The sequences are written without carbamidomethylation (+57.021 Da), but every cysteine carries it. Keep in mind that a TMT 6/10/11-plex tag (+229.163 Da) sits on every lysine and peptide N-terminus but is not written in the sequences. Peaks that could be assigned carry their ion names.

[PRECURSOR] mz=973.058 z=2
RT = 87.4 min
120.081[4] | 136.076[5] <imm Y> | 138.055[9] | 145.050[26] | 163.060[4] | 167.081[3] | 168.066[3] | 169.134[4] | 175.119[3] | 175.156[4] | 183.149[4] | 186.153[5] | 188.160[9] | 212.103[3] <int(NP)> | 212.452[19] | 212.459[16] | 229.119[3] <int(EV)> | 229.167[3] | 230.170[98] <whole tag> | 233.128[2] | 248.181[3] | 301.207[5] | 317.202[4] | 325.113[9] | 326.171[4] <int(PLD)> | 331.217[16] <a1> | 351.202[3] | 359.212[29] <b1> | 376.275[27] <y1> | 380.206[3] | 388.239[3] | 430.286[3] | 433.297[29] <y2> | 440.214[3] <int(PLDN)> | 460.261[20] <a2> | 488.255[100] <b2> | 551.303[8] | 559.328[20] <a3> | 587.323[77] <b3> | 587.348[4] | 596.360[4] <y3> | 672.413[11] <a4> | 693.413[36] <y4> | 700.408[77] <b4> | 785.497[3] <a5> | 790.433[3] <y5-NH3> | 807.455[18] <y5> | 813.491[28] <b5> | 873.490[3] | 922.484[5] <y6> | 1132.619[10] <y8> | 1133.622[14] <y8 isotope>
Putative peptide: EEVLLPLDNPYGK, secure, 99%
Modified residues: only the fixed ones; Calculated monoisotopic mass: 1944.0974 Da; Backbone bonds with an ion: 11 of 12; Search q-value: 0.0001; Protein match: Uricase (Uox, P25688); Position in protein: 278-290; Species: Mus musculus; Measured neutral mass: 1944.101 Da; Residues the ladder does not order: P6-L7

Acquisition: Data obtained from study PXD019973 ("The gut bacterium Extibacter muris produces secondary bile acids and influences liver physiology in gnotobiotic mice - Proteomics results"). Taxonomy: Mus musculus. Recorded for this sample: material: liver. The proteins were cleaved with trypsin. Spectra from Q Exactive HF.